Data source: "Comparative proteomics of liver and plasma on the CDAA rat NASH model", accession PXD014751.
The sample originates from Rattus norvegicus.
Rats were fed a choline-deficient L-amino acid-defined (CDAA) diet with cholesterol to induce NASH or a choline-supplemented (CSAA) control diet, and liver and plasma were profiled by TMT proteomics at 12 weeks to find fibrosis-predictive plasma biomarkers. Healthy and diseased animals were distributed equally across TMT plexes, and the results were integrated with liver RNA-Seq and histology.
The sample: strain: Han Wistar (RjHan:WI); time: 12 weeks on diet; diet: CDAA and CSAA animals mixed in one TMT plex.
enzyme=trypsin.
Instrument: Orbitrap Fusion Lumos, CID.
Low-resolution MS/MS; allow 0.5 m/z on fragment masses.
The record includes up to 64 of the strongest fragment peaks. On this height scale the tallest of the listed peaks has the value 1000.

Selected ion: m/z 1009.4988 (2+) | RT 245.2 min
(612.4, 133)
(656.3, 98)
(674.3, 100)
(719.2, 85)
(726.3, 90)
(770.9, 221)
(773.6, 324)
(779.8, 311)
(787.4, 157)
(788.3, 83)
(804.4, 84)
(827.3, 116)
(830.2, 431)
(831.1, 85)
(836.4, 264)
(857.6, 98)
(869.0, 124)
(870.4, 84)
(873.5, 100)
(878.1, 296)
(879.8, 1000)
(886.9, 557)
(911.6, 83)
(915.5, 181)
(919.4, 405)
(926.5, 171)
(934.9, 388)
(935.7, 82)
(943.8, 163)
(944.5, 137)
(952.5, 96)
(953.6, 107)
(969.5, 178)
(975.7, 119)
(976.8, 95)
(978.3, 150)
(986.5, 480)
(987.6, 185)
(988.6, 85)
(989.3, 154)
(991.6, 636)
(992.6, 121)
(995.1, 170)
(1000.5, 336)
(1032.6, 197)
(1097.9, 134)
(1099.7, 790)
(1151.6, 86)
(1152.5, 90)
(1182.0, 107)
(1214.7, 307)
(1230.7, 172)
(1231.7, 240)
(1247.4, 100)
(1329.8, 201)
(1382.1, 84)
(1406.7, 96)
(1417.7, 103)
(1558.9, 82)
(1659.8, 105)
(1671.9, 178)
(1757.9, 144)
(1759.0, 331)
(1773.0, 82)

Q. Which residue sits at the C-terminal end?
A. The residue is leucine or isoleucine (L/I).

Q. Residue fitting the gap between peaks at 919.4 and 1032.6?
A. For a gap of 113.2, the match is leucine or isoleucine (L/I), with residue mass 113.1.

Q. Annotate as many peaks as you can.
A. 804.4 is y8, 919.4 is y9, 1032.6 is y10, 1406.7 is y13, 612.4 is b4, 726.3 is b5, 873.5 is b6, 986.5 is b7, 1099.7 is b8, 1214.7 is b9, 1329.8 is b10, 1558.9 is b13, 1671.9 is b14, 1773.0 is b15, 787.4 is y8-NH3, 969.5 is b7-NH3, 1000.5 is p-H2O++, 788.3 is y8-NH3 iso1, 987.6 is b7 iso1

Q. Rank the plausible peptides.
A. [TMT6plex]-DGPLNM[Oxidation]ILDDGGDLTNL
Match confidence: firm